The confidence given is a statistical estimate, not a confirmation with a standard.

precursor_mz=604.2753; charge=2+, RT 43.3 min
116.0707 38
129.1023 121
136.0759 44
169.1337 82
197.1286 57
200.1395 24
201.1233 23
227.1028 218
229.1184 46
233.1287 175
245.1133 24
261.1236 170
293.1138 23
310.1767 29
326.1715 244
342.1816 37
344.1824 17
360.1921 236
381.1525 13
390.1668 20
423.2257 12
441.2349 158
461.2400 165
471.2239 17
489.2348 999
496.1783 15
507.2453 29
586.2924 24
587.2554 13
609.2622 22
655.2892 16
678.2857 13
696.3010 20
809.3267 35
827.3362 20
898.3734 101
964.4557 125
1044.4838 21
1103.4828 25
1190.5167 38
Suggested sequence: NEHDLSMAKY
ID confidence: fairly high
Modifications: none | Theoretical neutral mass: 1206.5339 Da | Explained intensity: 12% | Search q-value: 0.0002 | Residues whose order the peaks leave open: N1-E2, K9-Y10
Peak labels: y8 at 964.4557 | b8 at 898.3734 | immonium Y at 136.0759 | b7-18 at 809.3267 | y2 at 310.1767 | b5 at 609.2622 | b7 at 827.3362 | b6 at 696.3010 | b4 at 496.1783 | b6-18 at 678.2857 | b3 at 381.1525

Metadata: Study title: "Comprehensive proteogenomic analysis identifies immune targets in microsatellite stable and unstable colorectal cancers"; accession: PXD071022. The biological source of the sample is Homo sapiens. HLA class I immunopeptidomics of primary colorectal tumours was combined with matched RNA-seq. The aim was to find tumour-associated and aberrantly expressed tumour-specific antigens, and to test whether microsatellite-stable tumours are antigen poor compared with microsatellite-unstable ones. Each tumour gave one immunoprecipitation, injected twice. Recorded for this sample: material: primary tumor tissue (large intestine); clinical group: colorectal adenocarcinoma; extract: HLA class I peptides (W6/32 immunoprecipitation). Undigested sample; no protease applied. Source instrument: Orbitrap Ascend.